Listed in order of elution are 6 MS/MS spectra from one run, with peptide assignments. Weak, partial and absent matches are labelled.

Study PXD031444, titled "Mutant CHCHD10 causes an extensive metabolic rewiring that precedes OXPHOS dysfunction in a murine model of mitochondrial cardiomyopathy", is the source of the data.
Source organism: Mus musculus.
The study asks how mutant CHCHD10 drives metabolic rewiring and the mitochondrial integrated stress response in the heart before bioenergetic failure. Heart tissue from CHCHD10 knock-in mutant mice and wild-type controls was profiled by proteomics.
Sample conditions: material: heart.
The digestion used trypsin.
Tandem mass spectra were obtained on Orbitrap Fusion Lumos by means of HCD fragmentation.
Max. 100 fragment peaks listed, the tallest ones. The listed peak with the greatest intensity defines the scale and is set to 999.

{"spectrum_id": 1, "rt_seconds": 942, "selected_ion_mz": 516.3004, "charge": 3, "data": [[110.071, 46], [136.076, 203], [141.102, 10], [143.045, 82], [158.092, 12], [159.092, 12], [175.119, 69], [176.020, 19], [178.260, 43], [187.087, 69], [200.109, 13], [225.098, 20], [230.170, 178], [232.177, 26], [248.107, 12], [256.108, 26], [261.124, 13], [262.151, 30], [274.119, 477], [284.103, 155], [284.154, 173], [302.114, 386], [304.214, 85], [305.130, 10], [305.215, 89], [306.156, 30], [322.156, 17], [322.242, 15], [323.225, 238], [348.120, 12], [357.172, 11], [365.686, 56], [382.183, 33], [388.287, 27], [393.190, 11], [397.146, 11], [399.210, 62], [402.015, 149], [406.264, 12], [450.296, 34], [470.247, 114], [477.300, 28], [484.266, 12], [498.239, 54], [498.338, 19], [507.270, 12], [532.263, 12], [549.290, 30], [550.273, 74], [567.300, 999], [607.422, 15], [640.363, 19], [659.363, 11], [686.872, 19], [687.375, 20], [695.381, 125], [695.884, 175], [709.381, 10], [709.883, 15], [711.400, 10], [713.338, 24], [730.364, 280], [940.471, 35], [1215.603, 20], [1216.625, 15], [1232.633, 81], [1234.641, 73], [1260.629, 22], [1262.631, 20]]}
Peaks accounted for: y1 +R = 175.12 | y2 +K[+304.2071] = 607.42 | y2(2+) = 304.21 | b1 +[+304.2071]-T = 406.26 | b2 +A = 477.30 | b3 +Y = 640.36 | b4 +A = 711.40 | b6 +ND = 940.47 | y1-NH3 = 158.09 | Imm-Y = 136.08 | cleaved tag = 305.22
Best candidate: [+304.2071]-TAYANDK[+304.2071]R 75%; else something else 25%

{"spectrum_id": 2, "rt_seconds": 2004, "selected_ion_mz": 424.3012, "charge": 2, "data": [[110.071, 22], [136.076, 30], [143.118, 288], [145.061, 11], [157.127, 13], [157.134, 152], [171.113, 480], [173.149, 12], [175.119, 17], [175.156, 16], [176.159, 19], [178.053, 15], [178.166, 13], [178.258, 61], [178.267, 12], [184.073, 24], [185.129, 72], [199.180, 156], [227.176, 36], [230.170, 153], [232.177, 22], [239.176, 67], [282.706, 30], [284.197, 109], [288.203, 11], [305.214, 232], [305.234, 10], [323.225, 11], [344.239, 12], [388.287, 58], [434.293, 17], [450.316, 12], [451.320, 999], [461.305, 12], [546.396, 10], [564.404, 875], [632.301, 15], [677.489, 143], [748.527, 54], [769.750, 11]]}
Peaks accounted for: no assignments
Best candidate: none found

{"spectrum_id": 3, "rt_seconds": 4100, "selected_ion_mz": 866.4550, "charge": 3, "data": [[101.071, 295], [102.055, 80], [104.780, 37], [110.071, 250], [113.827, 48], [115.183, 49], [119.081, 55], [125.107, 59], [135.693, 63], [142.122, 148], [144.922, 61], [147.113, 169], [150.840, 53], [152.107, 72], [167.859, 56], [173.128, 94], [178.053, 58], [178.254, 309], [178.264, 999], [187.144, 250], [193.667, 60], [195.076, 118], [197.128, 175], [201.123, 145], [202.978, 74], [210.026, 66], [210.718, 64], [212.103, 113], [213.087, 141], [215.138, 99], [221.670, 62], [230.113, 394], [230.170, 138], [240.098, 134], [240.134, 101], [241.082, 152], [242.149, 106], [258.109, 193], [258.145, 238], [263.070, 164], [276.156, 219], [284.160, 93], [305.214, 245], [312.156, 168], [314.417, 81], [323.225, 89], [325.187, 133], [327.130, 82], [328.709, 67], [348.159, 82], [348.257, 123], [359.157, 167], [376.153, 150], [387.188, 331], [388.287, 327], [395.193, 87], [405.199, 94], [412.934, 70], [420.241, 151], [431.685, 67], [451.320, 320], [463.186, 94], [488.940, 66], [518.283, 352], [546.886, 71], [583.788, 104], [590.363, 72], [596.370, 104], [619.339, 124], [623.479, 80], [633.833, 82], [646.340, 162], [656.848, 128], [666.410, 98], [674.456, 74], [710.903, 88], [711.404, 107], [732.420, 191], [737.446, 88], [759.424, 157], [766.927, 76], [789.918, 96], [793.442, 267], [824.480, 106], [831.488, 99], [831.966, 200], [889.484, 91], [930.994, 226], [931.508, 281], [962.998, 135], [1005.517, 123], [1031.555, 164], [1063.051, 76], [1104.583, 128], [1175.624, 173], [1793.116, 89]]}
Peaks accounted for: no assignments
Best candidate: none found

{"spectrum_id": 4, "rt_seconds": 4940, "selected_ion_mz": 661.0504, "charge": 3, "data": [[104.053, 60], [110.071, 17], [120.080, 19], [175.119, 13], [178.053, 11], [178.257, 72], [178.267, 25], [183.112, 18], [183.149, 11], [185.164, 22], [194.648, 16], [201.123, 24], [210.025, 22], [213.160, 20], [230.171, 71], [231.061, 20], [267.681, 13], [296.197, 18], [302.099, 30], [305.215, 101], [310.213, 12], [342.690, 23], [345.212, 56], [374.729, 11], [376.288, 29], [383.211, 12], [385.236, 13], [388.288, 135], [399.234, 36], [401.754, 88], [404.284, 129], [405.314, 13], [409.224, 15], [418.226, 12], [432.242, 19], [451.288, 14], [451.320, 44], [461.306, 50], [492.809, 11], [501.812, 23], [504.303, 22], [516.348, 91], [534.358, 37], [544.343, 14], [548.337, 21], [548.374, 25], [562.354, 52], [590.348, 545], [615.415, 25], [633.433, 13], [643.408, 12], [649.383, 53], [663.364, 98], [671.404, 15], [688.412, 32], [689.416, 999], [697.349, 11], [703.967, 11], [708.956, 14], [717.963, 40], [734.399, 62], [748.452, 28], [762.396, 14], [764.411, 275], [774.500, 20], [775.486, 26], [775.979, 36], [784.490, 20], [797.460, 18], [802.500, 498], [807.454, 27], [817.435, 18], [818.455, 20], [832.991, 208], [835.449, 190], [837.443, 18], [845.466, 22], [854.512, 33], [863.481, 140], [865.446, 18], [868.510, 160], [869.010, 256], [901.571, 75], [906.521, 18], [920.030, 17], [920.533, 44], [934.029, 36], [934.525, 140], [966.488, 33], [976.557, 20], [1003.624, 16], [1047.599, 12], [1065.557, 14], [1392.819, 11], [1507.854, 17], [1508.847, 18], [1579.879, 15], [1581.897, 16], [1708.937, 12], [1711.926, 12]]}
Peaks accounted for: no assignments
Best candidate: not identified

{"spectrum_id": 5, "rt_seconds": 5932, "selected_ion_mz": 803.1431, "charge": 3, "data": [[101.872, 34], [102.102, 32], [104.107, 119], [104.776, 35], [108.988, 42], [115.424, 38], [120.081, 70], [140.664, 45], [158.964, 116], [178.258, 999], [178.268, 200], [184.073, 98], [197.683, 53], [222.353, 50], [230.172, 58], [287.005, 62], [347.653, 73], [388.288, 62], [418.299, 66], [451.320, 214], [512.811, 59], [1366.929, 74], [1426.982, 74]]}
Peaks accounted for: no assignments
Best candidate: no peptide assigned

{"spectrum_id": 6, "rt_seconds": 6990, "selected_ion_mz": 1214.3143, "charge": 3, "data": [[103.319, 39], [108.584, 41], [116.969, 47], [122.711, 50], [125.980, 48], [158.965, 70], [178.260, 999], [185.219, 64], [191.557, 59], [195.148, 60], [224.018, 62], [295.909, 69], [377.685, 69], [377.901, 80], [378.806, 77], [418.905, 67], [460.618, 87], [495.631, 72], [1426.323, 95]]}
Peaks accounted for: no assignments
Best candidate: unidentified